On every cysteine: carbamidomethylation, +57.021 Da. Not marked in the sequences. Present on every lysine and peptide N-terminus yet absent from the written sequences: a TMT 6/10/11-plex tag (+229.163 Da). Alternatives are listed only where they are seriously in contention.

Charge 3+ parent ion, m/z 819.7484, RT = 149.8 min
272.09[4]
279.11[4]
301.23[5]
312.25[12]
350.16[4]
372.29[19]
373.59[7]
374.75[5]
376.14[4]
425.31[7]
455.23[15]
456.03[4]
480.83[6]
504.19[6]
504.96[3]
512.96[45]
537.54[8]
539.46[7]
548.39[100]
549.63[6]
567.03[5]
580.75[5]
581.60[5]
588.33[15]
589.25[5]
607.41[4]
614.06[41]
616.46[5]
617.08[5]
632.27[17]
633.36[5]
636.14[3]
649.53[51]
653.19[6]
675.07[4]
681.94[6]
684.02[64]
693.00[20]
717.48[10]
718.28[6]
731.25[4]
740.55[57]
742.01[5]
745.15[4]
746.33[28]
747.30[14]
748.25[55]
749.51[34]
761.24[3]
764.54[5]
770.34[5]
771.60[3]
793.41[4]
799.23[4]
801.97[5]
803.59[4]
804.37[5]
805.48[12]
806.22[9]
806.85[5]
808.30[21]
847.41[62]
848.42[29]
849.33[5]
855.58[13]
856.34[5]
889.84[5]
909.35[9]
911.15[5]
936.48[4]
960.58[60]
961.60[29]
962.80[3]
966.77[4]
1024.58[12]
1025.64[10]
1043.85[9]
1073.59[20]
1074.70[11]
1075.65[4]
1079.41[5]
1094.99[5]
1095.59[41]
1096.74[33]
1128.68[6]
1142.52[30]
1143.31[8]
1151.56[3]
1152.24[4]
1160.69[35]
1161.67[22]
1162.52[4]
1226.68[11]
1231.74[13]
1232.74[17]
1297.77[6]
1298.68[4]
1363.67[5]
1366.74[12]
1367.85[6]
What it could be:
* AAPYNYDAMASLLVCYLHR, probability 99%
Formula: C108[13C]4H170N27[15N]O30S2
Matched intensity: 79%
Bond coverage: 17 of 18
Protein's organism: Paratrimastix pyriformis
Order taken from the database: P3-Y4
Explained peaks: 312.25: y2+, 425.31: y3+, 588.33: y4+, 748.25: y5+, 847.41: y6+, 960.58: y7+, 1073.59: y8+, 537.54: y8++, 1160.69: y9+, 1231.74: y10+, 616.46: y10++, 681.94: y11++, 717.48: y12++, 1043.85: y17++, 301.23: b1+, 372.29: b2+, 632.27: b4+, 746.33: b5+, 909.35: b6+, 1024.58: b7+, 512.96: b7++, 1095.59: b8+, 548.39: b8++, 1226.68: b9+, 614.06: b9++, 1297.77: b10+, 649.53: b10++, 693.00: b11++, 749.51: b12++, 806.22: b13++, 855.58: b14++, 1142.52: b18++, 684.02: b11-H2O++, 740.55: b12-H2O++, 455.23: y11+++ or b6++, 589.25: y4+ M+1, 633.36: b4+ M+1, 747.30: b5+ M+1, 848.42: y6+ M+1, 961.60: y7+ M+1, 1025.64: b7+ M+1, 1074.70: y8+ M+1, 1096.74: b8+ M+1, 1161.67: y9+ M+1, 1298.68: b10+ M+1

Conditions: Taxon: Paratrimastix pyriformis. Experimental condition: material: cells; tmt channels: differential centrifugation subcellular fractions (LOPIT). Enzyme: trypsin. Which instrument and fragmentation? Orbitrap Fusion and CID. Fragment tolerance: 0.5 m/z.